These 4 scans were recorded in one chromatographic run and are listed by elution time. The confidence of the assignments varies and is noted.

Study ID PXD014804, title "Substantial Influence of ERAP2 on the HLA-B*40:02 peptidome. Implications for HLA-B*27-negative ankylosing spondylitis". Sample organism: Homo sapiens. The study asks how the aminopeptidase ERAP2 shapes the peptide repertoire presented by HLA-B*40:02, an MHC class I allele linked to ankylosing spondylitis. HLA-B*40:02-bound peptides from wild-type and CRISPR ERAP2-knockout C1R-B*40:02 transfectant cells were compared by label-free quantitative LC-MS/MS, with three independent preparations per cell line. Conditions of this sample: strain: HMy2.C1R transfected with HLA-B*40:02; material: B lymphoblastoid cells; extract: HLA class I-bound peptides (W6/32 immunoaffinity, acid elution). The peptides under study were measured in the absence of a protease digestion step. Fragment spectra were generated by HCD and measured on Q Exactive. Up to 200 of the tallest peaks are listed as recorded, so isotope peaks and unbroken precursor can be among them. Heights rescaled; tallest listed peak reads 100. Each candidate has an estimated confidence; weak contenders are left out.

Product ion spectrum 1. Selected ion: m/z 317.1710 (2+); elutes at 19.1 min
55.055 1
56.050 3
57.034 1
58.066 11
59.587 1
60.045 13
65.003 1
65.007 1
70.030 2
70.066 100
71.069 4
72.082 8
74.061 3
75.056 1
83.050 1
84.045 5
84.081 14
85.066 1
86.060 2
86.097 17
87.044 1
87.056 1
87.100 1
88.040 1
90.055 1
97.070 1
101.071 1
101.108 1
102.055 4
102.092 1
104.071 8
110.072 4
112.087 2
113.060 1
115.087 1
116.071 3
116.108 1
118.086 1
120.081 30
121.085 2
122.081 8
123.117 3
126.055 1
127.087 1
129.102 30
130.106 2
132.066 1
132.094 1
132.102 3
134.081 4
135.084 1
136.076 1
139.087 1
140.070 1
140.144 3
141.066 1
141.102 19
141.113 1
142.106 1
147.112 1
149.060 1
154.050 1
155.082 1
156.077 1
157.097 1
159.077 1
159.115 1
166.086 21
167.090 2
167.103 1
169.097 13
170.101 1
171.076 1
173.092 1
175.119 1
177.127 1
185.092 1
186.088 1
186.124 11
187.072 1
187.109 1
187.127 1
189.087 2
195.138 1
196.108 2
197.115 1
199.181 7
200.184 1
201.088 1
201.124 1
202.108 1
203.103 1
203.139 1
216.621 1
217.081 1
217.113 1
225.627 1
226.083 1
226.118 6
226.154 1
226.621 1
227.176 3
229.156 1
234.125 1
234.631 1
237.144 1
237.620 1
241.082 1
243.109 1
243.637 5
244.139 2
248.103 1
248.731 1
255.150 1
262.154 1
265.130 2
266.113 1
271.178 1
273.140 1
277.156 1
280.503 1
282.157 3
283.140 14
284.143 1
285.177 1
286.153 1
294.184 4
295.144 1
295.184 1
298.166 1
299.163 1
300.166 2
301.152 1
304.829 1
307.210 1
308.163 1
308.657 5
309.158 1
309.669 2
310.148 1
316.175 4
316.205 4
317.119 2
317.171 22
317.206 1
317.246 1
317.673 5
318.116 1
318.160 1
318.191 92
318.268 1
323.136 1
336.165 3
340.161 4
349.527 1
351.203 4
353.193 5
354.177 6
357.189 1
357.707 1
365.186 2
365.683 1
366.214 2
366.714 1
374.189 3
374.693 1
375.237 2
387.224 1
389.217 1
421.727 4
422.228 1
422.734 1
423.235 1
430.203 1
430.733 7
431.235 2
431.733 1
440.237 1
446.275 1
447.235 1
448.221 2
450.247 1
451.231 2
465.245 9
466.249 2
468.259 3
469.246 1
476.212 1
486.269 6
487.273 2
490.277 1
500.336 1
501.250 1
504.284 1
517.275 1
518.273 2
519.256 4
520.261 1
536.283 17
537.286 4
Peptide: not identified

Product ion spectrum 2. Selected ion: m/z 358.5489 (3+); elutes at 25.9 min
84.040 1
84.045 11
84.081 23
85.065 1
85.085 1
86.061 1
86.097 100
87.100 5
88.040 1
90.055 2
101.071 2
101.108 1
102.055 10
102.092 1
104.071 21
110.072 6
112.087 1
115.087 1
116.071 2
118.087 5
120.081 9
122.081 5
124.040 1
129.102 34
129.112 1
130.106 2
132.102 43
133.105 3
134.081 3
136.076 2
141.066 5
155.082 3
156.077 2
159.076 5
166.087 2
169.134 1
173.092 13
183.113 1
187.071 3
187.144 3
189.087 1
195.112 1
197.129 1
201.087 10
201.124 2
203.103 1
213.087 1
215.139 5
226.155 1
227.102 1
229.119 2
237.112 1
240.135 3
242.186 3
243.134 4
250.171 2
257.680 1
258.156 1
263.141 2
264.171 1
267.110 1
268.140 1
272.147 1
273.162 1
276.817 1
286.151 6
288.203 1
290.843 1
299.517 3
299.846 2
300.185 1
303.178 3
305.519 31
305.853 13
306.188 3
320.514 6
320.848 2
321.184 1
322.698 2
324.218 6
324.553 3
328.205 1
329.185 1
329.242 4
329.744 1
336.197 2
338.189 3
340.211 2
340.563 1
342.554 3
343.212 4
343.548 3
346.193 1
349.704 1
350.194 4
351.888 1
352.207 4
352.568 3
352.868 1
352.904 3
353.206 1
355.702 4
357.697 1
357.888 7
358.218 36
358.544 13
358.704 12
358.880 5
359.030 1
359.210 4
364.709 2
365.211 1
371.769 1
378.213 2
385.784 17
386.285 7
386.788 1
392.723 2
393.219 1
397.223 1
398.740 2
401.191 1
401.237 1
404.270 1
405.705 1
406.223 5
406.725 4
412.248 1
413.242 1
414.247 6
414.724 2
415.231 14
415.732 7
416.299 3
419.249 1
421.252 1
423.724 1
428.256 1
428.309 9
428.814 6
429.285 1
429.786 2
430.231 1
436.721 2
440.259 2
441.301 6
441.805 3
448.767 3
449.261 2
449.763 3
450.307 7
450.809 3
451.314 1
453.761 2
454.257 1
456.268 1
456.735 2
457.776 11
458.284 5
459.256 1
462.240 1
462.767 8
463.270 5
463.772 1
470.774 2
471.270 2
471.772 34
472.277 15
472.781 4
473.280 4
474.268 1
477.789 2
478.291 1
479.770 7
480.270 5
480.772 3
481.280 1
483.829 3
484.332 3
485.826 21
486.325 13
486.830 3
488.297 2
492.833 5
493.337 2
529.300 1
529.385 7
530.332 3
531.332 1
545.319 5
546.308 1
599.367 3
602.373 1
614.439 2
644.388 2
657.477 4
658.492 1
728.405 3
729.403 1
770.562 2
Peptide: no peptide assigned

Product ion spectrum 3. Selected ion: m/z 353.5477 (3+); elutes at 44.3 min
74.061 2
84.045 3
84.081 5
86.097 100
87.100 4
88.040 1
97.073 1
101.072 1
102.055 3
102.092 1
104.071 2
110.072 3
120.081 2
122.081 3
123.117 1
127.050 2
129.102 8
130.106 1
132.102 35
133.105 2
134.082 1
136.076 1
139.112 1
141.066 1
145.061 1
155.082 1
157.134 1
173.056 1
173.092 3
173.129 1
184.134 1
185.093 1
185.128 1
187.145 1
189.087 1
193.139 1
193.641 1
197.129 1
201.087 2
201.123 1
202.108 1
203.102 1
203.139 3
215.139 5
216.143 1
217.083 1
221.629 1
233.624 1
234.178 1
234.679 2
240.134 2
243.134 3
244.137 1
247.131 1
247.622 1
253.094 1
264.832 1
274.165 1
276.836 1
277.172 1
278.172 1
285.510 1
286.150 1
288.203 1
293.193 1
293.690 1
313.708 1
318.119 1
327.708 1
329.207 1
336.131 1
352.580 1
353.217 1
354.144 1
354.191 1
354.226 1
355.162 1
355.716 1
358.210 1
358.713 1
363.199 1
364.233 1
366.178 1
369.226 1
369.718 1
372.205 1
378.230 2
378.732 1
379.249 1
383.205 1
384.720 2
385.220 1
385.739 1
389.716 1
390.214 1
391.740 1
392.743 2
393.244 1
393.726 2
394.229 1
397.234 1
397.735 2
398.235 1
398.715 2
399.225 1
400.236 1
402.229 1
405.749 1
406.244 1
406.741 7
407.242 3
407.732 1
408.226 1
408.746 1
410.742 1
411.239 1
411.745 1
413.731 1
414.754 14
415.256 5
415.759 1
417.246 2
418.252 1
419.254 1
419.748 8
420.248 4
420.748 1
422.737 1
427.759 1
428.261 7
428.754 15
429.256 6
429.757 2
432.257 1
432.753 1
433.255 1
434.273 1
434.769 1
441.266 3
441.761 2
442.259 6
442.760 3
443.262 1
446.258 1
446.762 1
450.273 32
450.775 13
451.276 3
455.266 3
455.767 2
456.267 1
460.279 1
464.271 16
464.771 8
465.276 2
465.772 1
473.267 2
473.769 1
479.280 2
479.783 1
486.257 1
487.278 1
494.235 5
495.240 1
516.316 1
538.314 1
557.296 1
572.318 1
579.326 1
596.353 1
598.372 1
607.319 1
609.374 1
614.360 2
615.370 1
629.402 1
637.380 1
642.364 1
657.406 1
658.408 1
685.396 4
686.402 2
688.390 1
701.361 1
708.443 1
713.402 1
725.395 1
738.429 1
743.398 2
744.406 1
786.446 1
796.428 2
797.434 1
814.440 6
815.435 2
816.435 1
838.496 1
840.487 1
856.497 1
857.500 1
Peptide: IEKRDTLAL
Match probability: 0.75
Identified fragments: 74.061 immonium T, 84.045 immonium E-H2O, 84.081 immonium K-NH3, 86.097 immonium L/I, 87.100 immonium L/I iso1, 88.040 immonium D, 102.055 immonium E, 132.102 y1+, 133.105 y1+ iso1, 185.128 y2-H2O+, 189.087 internal DT-CO, 203.139 y2+, 215.139 a2+, 216.143 a2+ iso1, 217.083 internal DT, 243.134 b2+, 244.137 b2+ iso1, 363.199 b6-H2O++, 372.205 b6++, 400.236 y7-NH3++, 408.746 y7++, 419.748 b7-H2O++, 420.248 b7-H2O++ iso1, 420.748 b7-H2O++ iso2, 428.754 b7++, 429.256 b7++ iso1, 429.757 b7++ iso2, 455.266 b8-H2O++, 455.767 b8-H2O++ iso1, 456.267 b8-H2O++ iso2, 464.271 b8++, 464.771 b8++ iso1, 465.276 b8++ iso2, 473.267 y8++, 473.769 y8++ iso1, 614.360 a5+, 642.364 b5+, 688.390 y6+, 725.395 b6-H2O+, 743.398 b6+, 744.406 b6+ iso1, 856.497 b7+, 857.500 b7+ iso1

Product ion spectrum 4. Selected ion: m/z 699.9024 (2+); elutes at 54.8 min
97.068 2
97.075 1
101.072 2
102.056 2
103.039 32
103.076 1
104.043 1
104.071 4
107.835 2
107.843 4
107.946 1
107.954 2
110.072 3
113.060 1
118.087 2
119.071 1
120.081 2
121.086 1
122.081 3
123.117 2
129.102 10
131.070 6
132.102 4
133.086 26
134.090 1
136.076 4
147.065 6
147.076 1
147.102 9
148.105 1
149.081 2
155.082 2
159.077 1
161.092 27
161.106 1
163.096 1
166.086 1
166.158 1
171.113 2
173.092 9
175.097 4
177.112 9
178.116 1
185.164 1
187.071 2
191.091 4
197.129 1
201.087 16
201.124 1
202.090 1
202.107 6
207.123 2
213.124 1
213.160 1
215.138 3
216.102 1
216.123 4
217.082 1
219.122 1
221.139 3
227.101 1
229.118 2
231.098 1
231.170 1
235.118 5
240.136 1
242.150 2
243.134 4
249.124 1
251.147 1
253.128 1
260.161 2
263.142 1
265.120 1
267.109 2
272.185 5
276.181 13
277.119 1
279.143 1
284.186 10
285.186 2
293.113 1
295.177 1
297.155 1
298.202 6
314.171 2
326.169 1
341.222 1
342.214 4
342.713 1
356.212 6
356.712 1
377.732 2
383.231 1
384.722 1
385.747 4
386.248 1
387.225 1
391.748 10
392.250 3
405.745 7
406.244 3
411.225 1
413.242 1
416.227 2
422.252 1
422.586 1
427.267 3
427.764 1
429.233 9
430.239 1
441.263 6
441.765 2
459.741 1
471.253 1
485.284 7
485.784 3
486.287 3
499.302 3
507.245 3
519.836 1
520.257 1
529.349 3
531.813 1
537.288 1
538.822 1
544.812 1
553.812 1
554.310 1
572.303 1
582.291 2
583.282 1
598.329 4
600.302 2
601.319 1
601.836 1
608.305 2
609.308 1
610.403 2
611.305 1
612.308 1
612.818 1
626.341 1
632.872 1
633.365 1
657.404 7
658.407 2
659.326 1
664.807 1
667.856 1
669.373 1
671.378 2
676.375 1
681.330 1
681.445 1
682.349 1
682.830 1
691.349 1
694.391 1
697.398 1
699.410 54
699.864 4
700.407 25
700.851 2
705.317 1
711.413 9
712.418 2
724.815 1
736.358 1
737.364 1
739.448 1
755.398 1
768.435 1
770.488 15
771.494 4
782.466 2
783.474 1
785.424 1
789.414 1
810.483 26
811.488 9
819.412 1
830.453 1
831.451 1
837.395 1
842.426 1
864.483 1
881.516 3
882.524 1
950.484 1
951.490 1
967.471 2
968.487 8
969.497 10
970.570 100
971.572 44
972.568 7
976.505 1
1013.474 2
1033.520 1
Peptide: unidentified